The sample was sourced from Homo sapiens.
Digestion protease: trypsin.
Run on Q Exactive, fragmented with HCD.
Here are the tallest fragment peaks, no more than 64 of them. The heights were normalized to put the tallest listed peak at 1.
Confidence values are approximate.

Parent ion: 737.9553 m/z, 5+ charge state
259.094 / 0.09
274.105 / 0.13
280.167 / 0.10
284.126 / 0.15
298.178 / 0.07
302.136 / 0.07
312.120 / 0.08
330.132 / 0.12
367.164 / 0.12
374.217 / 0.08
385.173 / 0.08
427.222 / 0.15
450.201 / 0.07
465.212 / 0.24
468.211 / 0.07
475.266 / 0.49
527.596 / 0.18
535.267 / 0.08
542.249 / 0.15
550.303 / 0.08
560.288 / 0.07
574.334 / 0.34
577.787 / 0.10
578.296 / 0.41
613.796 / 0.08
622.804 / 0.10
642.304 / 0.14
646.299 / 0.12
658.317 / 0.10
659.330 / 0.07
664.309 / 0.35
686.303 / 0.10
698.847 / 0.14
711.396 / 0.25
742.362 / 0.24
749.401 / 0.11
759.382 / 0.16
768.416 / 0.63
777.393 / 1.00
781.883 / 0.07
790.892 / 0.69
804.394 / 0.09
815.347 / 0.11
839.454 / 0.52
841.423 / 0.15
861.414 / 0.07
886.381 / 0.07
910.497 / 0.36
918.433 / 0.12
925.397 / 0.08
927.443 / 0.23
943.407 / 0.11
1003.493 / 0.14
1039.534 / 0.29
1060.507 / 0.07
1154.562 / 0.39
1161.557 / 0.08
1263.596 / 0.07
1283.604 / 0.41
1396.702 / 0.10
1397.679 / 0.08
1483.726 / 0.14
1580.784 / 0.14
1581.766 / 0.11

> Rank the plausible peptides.
* AQPHTEIPEGTTAEEAGIGDTPSLEDEAAGHVTQAR, firm, 99%

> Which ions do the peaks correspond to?
259.094 = internal EE, 274.105 = internal GDT, 280.167 = internal PSL-18, 284.126 = internal PEG, 298.178 = internal PSL, 302.136 = internal TAE, 312.120 = internal AEE-18, 330.132 = internal AEE, 374.217 = y(3), 385.173 = internal PEGT, 427.222 = internal PSLE, 465.212 = internal PHTE, 475.266 = y(4), 527.596 = y(15)^3+, 535.267 = b(5), 542.249 = internal PSLED, 574.334 = y(5), 577.787 = y(11)^2+, 578.296 = internal PHTEI, 622.804 = b(12)-18^2+, 642.304 = y(12)^2+, 646.299 = b(6)-18, 658.317 = b(13)-18^2+, 664.309 = b(6), 698.847 = y(13)^2+, 711.396 = y(6), 742.362 = y(14)^2+, 749.401 = a(7), 759.382 = b(7)-18, 768.416 = y(7), 777.393 = b(7), 781.883 = y(15)-18^2+, 790.892 = y(15)^2+, 839.454 = y(8), 841.423 = y(16)^2+, 910.497 = y(9), 918.433 = y(18)-18^2+, 927.443 = y(18)^2+, 1003.493 = b(9), 1039.534 = y(10), 1060.507 = b(10), 1154.562 = y(11), 1161.557 = b(11), 1283.604 = y(12), 1396.702 = y(13), 1483.726 = y(14), 1580.784 = y(15)

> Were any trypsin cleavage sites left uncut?
Missed cleavages: none.

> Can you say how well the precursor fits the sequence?
Calculated m/z 737.9501 implies an error of +7.1 ppm.

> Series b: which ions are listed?
b5, b6, b7, b9, b10 and b11.

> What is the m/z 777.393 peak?
m/z 777.393 is assigned as b(7), that is, the first 7 residues (AQPHTEI), charge 1+.